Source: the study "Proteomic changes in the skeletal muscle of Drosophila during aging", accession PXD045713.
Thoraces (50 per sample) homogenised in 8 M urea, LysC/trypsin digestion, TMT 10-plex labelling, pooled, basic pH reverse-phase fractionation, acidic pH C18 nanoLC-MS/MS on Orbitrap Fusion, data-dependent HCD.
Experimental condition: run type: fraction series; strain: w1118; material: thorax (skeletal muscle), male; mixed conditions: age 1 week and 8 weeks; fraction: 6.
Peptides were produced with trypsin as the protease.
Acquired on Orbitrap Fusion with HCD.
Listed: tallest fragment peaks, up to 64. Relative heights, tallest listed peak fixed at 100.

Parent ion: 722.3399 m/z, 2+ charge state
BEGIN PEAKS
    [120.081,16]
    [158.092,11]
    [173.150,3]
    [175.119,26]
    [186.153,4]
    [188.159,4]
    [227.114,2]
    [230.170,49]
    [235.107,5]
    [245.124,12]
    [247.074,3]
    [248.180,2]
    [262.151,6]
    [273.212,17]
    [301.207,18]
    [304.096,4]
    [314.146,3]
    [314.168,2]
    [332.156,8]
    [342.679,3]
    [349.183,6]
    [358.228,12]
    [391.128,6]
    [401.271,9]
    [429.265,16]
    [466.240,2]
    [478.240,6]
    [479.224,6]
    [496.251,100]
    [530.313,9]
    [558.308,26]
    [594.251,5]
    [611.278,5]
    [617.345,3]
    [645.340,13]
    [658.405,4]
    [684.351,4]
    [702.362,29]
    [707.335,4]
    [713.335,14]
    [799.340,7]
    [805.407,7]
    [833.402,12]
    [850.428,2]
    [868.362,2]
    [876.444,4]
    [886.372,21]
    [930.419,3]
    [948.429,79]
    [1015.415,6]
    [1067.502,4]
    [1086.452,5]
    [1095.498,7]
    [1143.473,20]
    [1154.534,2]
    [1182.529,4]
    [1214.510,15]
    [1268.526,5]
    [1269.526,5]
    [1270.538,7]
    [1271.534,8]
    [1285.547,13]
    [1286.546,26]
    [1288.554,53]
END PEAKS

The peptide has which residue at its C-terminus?
R (arginine).

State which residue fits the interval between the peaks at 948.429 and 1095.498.
The two peaks differ by 147.069; this matches phenylalanine (F), residue mass 147.068.

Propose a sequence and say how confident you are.
(tmt)-AGAESGMDFSSR (secure, 99%)

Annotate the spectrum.
120.081 = immonium F, 158.092 = y1-NH3, 175.119 = y1, 230.170 = tag ion, 235.107 = int(FS), 245.124 = y2-NH3, 247.074 = int(MD), 262.151 = y2, 273.212 = a1, 301.207 = b1, 304.096 = int(GMD), 332.156 = y3-NH3, 349.183 = y3, 358.228 = b2, 391.128 = int(SGMD), 401.271 = a3, 429.265 = b3, 478.240 = y4-H2O, 479.224 = y4-NH3, 496.251 = y4, 530.313 = a4, 558.308 = b4, 594.251 = y5-NH3, 611.278 = y5, 617.345 = a5, 645.340 = b5, 684.351 = b6-H2O, 702.362 = b6, 713.335 = precursor-H2O 2+, 799.340 = y7, 805.407 = a7, 833.402 = b7, 868.362 = y8-H2O, 886.372 = y8, 930.419 = b8-H2O, 948.429 = b8, 1015.415 = y9, 1067.502 = a9, 1086.452 = y10, 1095.498 = b9, 1143.473 = y11, 1154.534 = a10, 1182.529 = b10